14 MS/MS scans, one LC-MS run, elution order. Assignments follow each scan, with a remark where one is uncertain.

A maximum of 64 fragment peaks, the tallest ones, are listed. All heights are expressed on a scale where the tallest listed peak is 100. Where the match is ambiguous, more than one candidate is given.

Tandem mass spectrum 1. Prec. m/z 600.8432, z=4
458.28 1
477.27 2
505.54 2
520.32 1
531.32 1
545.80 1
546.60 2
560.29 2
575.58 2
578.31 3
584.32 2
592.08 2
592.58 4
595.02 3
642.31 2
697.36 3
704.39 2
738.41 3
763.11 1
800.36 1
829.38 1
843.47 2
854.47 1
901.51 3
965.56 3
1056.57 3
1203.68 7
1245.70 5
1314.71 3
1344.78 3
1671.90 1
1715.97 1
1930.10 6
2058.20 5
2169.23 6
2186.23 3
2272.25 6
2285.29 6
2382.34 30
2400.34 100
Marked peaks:
531.32: y5
1245.70: y12
1344.78: y13 +V
901.51: y19^2+
1930.10: y20 +K
965.56: y20^2+
2058.20: y21 +K
1056.57: b11
578.31: b12^2+ +V
2169.23: y22-18
2400.34: prec
Peptide candidates:
1. NVEKKSGGAGKVTKSAQKAQKAGK, probability 0.90
Theoretical neutral mass: 2399.3609 Da
Protein match: Elongation factor 1-alpha 2 (Eef1a2, P62632)

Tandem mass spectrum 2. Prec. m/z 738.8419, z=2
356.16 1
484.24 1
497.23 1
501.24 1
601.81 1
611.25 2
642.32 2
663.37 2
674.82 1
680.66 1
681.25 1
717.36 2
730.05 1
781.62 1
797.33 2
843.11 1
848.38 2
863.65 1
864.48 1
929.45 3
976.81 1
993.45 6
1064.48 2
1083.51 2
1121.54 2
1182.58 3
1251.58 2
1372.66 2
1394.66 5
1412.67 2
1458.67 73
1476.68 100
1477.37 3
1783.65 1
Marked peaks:
797.33: y7
993.45: y9 +PV
497.23: y9^2+
1121.54: y10 +K
484.24: b4
929.45: y9-64
1064.48: b10-18
1476.68: prec
Peptide candidates:
1. EPEKPVADSETKM[Oxidation], probability 0.90
Theoretical neutral mass: 1475.6814 Da
Protein match: Excitatory amino acid transporter 1 (Slc1a3, P24942)

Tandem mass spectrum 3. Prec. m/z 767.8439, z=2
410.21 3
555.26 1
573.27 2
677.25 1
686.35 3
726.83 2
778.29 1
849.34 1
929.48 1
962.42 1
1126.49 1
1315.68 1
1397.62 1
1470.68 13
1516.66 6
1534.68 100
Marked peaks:
677.25: y6
778.29: y7 +T
849.34: y8 +A
962.42: y9 +L
1397.62: y13
410.21: b4
573.27: b5 +Y
686.35: b6 +L
929.48: b9 +ATA
555.26: b5-18
1534.68: prec
Peptide candidates:
1. HGSKYLATASTM[Oxidation]DH, probability 0.90
Theoretical neutral mass: 1533.6882 Da
Protein match: Myelin basic protein (Mbp, P02688)

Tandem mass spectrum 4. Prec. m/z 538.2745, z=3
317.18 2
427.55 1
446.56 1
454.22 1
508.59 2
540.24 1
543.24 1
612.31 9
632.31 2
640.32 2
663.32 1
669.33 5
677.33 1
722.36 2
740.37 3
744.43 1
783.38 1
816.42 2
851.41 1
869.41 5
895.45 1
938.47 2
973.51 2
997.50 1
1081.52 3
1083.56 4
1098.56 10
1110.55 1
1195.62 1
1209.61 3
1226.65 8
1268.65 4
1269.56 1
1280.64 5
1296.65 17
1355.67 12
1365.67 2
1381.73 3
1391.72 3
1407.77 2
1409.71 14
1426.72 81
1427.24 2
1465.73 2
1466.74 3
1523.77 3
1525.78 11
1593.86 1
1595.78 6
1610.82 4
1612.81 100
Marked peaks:
317.18: y4
612.31: y7 +ASH
740.37: y8 +Q
869.41: y9 +E
997.50: y10 +K
1098.56: y11 +T
1226.65: y12 +K
1355.67: y13 +E
1426.72: y14 +A
1525.78: y15 +V
744.43: b7
1296.65: b12
1409.71: b13 +L
1466.74: b14 +G
1523.77: b15 +G
722.36: y8-18
851.41: y9-18
1081.52: y11-17
1209.61: y12-17
669.33: y13-18^2+
640.32: b12-17^2+
1391.72: b13-18
1268.65: a12
1381.73: a13
1612.81: prec
Peptide candidates:
1. SVAEKTKEQASHLGGA, probability 0.99
Theoretical neutral mass: 1611.8216 Da
Protein match: Beta-synuclein (Sncb, Q63754)

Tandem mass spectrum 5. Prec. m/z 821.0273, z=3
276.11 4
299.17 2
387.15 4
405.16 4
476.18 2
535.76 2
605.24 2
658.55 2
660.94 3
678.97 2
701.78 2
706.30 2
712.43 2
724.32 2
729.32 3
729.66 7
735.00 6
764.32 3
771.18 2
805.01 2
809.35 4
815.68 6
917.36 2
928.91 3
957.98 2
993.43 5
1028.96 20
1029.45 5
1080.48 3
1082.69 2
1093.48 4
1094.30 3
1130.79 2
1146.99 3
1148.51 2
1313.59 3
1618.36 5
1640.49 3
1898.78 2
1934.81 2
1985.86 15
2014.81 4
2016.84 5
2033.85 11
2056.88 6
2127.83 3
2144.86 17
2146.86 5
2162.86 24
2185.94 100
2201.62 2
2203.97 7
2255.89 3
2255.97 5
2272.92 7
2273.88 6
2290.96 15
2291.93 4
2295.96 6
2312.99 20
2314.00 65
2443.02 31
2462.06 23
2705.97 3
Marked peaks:
276.11: y2 +QE
405.16: y3 +E
476.18: y4 +A
605.24: y5 +E
2033.85: y16
2162.86: y17 +E
2290.96: y18 +Q
764.32: y18^3+
299.17: b3 +GLQ
535.76: b9^2+
1313.59: b11 +EN
928.91: b15^2+
1985.86: b16 +E
993.43: b16^2+
2056.88: b17 +A
1028.96: b17^2+
2185.94: b18 +E
1093.48: b18^2+
2314.00: b19 +Q
387.15: y3-18
2016.84: y16-17
2144.86: y17-18
2272.92: y18-18
2273.88: y18-17
2295.96: b19-18
1148.51: b19-18^2+
1029.45: b17^2+ isotope
2291.93: y18 isotope
Peptide candidates:
1. GLQETQQERENEREEEAEQE, probability 0.99
Theoretical neutral mass: 2460.0637 Da
Protein match: Neurosecretory protein VGF (Vgf, P20156)

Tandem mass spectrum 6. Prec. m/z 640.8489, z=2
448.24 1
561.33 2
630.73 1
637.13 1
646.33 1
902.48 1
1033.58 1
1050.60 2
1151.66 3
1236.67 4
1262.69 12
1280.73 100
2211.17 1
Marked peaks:
448.24: y4
561.33: y5 +I
1050.60: y9
1151.66: y10 +T
1033.58: y9-17
902.48: b8-18
Peptide candidates:
1. ETPRVHISSVR, probability 0.90
Theoretical neutral mass: 1279.6997 Da
Protein match: Neurofilament light polypeptide (Nefl, P19527)

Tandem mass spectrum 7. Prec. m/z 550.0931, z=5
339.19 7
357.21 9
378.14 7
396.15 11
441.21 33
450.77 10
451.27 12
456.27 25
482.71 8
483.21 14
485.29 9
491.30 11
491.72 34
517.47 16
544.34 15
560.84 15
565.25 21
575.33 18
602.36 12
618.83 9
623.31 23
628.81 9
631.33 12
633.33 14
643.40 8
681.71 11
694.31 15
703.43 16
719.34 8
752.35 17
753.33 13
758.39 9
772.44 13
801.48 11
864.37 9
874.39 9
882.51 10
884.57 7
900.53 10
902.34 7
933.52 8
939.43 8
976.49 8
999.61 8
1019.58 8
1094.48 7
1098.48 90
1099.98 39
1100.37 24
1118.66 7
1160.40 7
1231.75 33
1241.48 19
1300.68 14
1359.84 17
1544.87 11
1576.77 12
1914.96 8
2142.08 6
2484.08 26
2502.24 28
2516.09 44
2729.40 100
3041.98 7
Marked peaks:
575.33: y5
703.43: y6 +K
1118.66: y10
1231.75: y11 +L
1359.84: y12 +K
933.52: y16^2+
357.21: b3 +KVE
623.31: b5 +EH
752.35: b6 +E
441.21: b7^2+ +E
491.72: b8^2+ +T
565.25: b9^2+ +F
694.31: b11^2+ +EE
2502.24: y21-17
1300.68: y22-18^2+
339.19: b3-18
864.37: b7-17
482.71: b8-18^2+
483.21: b8-17^2+
378.14: int. EEH-18
396.15: int. EEH
456.27: int. VEKV
Peptide candidates:
1. KVEEHEETFEEKLVSTKKVEKVT, probability 0.99
Theoretical neutral mass: 2745.4436 Da
Protein match: Neurofilament medium polypeptide (Nefm, P12839)

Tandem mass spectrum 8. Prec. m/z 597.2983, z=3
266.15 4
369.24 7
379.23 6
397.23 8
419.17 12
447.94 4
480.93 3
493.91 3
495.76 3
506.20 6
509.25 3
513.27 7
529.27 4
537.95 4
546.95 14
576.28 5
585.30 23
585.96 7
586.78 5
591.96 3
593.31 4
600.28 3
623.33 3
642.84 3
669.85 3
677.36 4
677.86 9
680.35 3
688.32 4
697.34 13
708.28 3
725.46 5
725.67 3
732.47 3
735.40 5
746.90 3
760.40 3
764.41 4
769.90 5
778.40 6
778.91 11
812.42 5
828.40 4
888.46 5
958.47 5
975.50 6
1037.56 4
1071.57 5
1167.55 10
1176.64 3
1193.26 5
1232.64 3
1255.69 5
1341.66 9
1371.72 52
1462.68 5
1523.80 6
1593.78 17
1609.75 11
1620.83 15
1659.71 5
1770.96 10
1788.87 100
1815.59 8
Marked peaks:
419.17: y4
506.20: y5 +S
1167.55: y11
697.34: y13^2+ +PE
1593.78: y15 +SI
397.23: b4
623.33: b6 +PE
593.31: b11^2+
642.84: b12^2+ +V
1371.72: b13 +S
778.40: b15^2+ +PS
688.32: y7-18
266.15: b3-18
379.23: b4-18
677.36: b13-18^2+
677.86: b13-17^2+
769.90: b15-17^2+
369.24: a4
Peptide candidates:
1. PVSIPEPHRATVSPSTD, probability 0.90
Theoretical neutral mass: 1788.9006 Da

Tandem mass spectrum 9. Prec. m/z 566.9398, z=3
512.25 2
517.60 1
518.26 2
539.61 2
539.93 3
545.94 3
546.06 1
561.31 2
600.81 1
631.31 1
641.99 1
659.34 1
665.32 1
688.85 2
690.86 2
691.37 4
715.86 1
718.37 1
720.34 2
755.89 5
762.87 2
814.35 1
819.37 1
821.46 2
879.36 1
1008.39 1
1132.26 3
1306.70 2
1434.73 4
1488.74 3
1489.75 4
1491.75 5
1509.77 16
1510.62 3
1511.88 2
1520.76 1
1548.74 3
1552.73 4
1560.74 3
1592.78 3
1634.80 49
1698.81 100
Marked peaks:
690.86: y11^2+
1509.77: y12 +E
879.36: b6
1008.39: b7 +E
720.34: b10^2+ +FRK
1552.73: b11 +L
1491.75: y12-18
1488.74: b11-64
1698.81: prec
1489.75: b11-64 isotope
Peptide candidates:
1. [Acetyl]-M[Oxidation]EFRQEEFRKLAG, probability 0.90
Theoretical neutral mass: 1697.8195 Da
Protein match: Vesicular glutamate transporter 1 (Slc17a7, Q62634)

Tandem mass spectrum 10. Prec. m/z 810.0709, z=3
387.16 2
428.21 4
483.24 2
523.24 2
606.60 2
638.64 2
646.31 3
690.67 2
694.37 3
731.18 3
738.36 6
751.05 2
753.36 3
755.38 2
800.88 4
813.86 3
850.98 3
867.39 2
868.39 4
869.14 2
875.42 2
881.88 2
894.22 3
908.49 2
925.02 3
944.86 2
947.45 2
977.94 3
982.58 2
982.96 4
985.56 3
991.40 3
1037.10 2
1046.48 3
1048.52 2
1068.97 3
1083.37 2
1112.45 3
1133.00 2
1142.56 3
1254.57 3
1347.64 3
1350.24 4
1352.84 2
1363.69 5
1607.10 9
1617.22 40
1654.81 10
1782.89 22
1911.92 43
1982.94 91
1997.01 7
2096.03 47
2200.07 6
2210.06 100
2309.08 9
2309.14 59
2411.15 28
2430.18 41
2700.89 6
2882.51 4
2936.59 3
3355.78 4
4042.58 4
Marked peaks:
867.39: b8
1363.69: b13
1654.81: b16 +SGF
1782.89: b17 +Q
1911.92: b18 +E
1982.94: b19 +A
2096.03: b20 +L
1048.52: b20^2+
2210.06: b21 +N
2309.14: b22 +V
982.96: b19-18^2+
428.21: int. EALN
Peptide candidates:
1. ASQSVHEQPTKGLSGFQEALNVT, probability 0.80

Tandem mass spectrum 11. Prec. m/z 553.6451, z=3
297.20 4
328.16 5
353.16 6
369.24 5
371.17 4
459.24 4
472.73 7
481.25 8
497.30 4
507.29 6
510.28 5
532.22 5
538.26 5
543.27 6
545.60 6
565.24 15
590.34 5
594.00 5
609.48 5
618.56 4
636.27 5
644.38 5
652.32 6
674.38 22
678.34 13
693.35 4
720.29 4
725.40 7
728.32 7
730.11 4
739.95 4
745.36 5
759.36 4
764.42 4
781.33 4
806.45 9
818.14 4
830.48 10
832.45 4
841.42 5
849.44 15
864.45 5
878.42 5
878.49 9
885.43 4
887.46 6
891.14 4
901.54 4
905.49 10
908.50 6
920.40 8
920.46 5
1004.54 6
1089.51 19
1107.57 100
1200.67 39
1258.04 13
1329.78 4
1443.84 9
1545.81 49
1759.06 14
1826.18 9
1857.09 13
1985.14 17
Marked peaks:
371.17: y4
565.24: y6 +GH
678.34: y7 +I
806.45: y8 +K
905.49: y9 +V
1004.54: y10 +V
1200.67: y12 +PV
674.38: y13^2+ +F
1545.81: y15 +PT
353.16: y4-18
887.46: y9-18
1329.78: y13-18
764.42: y15-18^2+
739.95: b14-18^2+
Peptide candidates:
1. LPTFPVVVKIGHAHSG, probability 0.99
Theoretical neutral mass: 1657.9304 Da
Protein match: Synapsin-2 (Syn2, Q63537)

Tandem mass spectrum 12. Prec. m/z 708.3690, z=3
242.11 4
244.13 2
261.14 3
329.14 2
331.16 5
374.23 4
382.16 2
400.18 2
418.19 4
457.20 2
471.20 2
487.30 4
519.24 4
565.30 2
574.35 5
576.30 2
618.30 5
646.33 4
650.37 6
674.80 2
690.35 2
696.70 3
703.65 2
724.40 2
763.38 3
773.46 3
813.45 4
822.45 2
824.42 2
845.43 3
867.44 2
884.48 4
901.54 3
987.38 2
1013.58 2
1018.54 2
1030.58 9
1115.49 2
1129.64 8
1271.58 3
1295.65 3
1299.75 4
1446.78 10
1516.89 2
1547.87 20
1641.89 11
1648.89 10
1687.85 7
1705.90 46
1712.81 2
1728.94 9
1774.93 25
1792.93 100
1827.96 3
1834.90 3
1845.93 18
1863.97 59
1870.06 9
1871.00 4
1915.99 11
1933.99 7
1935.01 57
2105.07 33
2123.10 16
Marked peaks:
374.23: y3 +LNK
574.35: y5 +SL
773.46: y7 +AK
901.54: y8 +Q
1030.58: y9 +E
1129.64: y10 +V
1299.75: y12 +GL
650.37: y12^2+
1446.78: y13 +M[Oxidation]
1547.87: y14 +T
1648.89: y15 +T
1705.90: y16 +G
1792.93: y17 +S
1863.97: y18 +A
1935.01: y19 +A
1018.54: y20^2+ +T
331.16: b4
418.19: b5 +S
244.13: y2-17
1013.58: y9-17
1641.89: y16-64
1687.85: y16-18
1728.94: y17-64
1774.93: y17-18
1871.00: y19-64
242.11: b3-18
400.18: b5-18
457.20: b6-18
1845.93: b19-17
2123.10: prec
329.14: int. EQA
Peptide candidates:
1. STAASGTTM[Oxidation]GLVEQAKSLLNK, probability 0.99
Theoretical neutral mass: 2122.0940 Da
Protein match: Calcium/calmodulin-dependent protein kinase type II subunit beta (Camk2b, P08413)

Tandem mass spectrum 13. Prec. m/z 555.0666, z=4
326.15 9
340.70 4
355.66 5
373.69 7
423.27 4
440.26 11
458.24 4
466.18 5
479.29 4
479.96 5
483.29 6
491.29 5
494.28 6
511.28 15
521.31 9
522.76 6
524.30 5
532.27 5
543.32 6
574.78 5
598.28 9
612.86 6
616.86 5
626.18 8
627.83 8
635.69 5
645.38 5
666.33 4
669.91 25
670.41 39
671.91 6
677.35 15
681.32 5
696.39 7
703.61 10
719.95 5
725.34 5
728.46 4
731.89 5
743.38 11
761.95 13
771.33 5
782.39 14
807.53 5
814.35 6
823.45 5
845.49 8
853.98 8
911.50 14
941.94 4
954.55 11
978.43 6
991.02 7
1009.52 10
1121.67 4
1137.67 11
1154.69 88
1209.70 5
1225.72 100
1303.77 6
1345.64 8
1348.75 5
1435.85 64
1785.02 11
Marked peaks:
521.31: y10^2+
1154.69: y11 +L
1225.72: y12 +A
669.91: y13^2+ +L
1435.85: y14 +P
479.29: y14^3+
761.95: y15^2+ +S
853.98: y17^2+ +PS
911.50: y18^2+ +D
511.28: b5
782.39: b8 +PSS
1137.67: y11-17
845.49: y17-17^2+
677.35: b7-18
483.29: a5
670.41: y13^2+ isotope
Peptide candidates:
1. GKPLDPSSPLALALAARERALA, probability 0.90
Theoretical neutral mass: 2216.2641 Da

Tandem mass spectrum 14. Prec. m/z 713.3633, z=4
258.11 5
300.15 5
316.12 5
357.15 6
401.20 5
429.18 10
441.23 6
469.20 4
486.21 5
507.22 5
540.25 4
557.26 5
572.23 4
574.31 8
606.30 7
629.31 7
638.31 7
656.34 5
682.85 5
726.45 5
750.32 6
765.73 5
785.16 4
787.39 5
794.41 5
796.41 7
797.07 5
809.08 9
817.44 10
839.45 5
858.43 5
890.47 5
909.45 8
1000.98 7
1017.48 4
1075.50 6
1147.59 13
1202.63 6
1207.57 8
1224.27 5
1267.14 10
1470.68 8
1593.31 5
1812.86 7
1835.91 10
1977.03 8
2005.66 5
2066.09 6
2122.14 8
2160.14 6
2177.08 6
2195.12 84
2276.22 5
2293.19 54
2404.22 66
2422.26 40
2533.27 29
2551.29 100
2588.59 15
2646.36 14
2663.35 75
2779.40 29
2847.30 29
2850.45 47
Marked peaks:
574.31: y5
817.44: y7 +KD
1207.57: y10 +DFQ
2066.09: y17
2195.12: y18 +E
1147.59: y19^2+ +V
2422.26: y20 +Q
2551.29: y21 +E
2779.40: y23 +DL
300.15: b3 +ADL
429.18: b4 +E
557.26: b5 +Q
656.34: b6 +V
1017.48: b17^2+
316.12: y3-17
1835.91: y15-18
2177.08: y18-18
2276.22: y19-18
2404.22: y20-18
1202.63: y20-18^2+
2533.27: y21-18
1267.14: y21-18^2+
2646.36: y22-18
638.31: b6-18
401.20: a4
2850.45: prec
258.11: int. EQ
486.21: int. DLEQ
Peptide candidates:
1. ADLEQVEVLQKKFDDFQKDLKANE, probability 0.90
Theoretical neutral mass: 2849.4447 Da

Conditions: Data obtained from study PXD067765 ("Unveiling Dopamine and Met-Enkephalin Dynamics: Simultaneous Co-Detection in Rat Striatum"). The origin of the sample is Rattus norvegicus. The sample: material: striatal slice releasate; extract: C18 microbead capture. The workflow contained no protease digestion step. Instrument of acquisition: timsTOF Pro 2.